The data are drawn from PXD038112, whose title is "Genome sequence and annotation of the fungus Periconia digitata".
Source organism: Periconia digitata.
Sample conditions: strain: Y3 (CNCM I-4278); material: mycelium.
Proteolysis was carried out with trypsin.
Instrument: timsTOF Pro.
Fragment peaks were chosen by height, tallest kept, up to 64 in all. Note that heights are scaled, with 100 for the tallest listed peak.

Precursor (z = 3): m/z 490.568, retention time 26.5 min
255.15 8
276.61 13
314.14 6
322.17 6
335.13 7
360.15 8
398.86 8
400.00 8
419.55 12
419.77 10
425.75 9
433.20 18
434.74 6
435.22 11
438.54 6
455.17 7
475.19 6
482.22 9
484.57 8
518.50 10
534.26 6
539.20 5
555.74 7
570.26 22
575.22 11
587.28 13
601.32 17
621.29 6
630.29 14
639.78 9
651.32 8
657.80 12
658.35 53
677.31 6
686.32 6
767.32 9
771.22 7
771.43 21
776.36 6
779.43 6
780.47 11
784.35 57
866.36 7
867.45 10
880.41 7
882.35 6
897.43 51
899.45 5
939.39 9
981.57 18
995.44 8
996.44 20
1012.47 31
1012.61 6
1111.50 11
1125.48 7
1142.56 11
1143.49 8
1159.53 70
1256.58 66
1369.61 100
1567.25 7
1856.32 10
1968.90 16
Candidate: VGGPFDLVDHDGNK - 0.99
PTMs: none | Molecular formula: C64H96N18O22 | Explained intensity: 37% | Bond coverage: 8 of 13 | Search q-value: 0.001 | Protein: Uncharacterized protein (PDIGIT_LOCUS10835, A0A9W4UKM6) | Measured neutral mass: 1468.682 Da | Order taken from the database: V1-G2, V8-D9, D11-K14
Annotation: 1159.53 = y10, 1256.58 = y11, 784.35 = y7, 897.43 = y8, 1012.47 = y9, 570.26 = y5, 433.20 = y4, 767.32 = y7-NH3, 484.57 = p-H2O³⁺, 995.44 = y9-NH3, 880.41 = y8-NH3, 438.54 = y12³⁺, 677.31 = y13-NH3²⁺